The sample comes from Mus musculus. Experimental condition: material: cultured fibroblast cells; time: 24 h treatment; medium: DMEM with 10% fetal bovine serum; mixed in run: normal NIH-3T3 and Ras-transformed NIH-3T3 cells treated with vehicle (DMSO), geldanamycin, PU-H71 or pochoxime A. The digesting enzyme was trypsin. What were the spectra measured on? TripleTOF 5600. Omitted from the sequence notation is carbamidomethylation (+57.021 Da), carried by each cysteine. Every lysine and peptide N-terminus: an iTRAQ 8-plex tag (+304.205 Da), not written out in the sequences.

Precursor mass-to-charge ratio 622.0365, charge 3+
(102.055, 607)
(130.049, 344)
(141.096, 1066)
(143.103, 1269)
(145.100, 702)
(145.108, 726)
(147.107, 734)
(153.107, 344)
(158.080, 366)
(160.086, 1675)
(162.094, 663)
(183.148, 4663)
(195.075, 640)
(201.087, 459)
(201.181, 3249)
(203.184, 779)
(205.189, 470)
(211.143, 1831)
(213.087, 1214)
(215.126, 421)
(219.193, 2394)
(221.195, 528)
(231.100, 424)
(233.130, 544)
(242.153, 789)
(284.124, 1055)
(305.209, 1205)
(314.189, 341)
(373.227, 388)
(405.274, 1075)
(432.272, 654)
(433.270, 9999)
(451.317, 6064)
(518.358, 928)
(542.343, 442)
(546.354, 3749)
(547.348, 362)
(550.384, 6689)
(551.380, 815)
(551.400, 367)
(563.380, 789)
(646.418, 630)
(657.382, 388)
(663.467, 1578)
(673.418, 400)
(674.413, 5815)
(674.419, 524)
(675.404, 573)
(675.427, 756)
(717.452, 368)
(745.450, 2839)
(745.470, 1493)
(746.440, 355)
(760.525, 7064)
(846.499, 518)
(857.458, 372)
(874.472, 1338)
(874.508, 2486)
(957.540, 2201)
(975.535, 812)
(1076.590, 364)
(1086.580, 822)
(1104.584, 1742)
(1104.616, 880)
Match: QLQAETEPIVK (confident, 99%)
Monoisotopic mass: 1863.0927 Da
Bond coverage: 9 of 10
From protein: Eukaryotic translation initiation factor 3 subunit E (Eif3e, P60229)
Protein positions: 83-93
Organism: Mus musculus
Measured neutral mass: 1863.088 Da
Stretches of unproven order: E5-T6
Annotated peaks:
- b1, 433.27
- y4, 760.53
- y2, 550.38
- y1, 451.32
- b3, 674.41
- internal-PI-CO, 183.15
- b2, 546.35
- b4, 745.45
- b6-H2O, 957.54
- internal-PI, 211.14
- b7, 1104.58
- y3, 663.47
- a1, 405.27
- a2, 518.36
- b7-H2O, 1086.58
- b6, 975.54
- a3, 646.42
- E immonium, 102.06
- internal-AE, 201.09
- b3-NH3, 657.38
- b5-NH3, 857.46
- a4, 717.45
- a7, 1076.59